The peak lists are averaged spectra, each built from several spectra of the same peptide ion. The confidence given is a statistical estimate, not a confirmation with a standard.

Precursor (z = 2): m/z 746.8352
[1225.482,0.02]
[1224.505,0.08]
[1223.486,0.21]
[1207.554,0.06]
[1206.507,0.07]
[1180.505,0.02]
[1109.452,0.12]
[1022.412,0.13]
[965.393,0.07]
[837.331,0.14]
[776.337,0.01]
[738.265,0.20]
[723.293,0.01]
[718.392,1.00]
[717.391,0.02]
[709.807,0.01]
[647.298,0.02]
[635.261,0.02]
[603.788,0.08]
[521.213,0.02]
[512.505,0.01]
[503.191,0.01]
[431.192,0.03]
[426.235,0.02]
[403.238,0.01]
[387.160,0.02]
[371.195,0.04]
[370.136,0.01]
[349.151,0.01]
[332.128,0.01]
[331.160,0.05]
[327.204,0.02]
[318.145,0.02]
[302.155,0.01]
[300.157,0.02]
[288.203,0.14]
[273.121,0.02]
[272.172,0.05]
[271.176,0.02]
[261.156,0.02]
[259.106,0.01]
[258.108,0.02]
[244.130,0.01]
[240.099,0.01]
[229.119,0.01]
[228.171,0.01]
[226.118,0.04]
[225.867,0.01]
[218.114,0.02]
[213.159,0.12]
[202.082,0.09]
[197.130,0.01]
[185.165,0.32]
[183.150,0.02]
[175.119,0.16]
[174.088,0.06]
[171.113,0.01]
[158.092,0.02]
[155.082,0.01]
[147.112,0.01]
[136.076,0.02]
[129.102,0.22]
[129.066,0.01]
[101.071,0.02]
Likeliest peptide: VINSGQVC(cam)NC(carb)AER
Chance of being right: 0.98
PTMs: carbamidomethylation on C8 and carbamylation on C10
Elemental formula: C57H97N21O22S2
Explained intensity: 20%
Bonds covered: 6 of 12
Peaks accounted for:
- 101.071: immonium Q
- 158.092: y1-NH3
- 175.119: y1
- 185.165: a2
- 213.159: b2
- 327.204: b3
- 521.213: y4
- 635.261: y5
- 1022.412: y8

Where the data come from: In terms of species, the sample is from Escherichia coli. The data were collected using HCD fragmentation.